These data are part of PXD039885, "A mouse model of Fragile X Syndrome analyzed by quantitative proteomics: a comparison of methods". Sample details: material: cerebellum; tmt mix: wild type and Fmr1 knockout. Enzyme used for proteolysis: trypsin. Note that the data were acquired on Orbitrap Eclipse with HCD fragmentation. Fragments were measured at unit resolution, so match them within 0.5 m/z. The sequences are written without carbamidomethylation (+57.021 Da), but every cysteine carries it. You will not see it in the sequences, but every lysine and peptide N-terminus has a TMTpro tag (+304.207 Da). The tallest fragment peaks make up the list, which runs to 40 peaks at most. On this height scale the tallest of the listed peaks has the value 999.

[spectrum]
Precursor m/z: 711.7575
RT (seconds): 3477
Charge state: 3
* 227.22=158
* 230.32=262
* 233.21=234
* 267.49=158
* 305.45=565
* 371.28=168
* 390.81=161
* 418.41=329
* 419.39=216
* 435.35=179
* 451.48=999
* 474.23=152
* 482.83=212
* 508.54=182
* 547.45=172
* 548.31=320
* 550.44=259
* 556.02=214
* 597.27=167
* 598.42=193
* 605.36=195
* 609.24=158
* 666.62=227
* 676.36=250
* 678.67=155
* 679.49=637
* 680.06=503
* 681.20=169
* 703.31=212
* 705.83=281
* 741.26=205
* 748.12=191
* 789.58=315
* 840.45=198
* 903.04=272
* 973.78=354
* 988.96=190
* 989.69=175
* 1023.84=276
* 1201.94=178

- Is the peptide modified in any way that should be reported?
  None to report.

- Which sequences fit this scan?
  LEELLAHPTFQVK
Confidence: confident

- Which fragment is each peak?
  418.41 -> b(1), 451.48 -> y(1), 547.45 -> b(2), 550.44 -> y(2), 556.02 -> b(7) 2+, 676.36 -> b(3), 678.67 -> y(3), 705.83 -> parent-H2O 3+, 789.58 -> b(4), 973.78 -> b(6), 1023.84 -> y(6)

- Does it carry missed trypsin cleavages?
  No missed sites.

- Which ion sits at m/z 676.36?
  The peak at m/z 676.36 comes from b(3), that is, the first 3 residues (LEE), charge 1+.

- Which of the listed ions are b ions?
  b1, b2, b3, b4, b6 and b7.

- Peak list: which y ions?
  y1, y2, y3 and y6.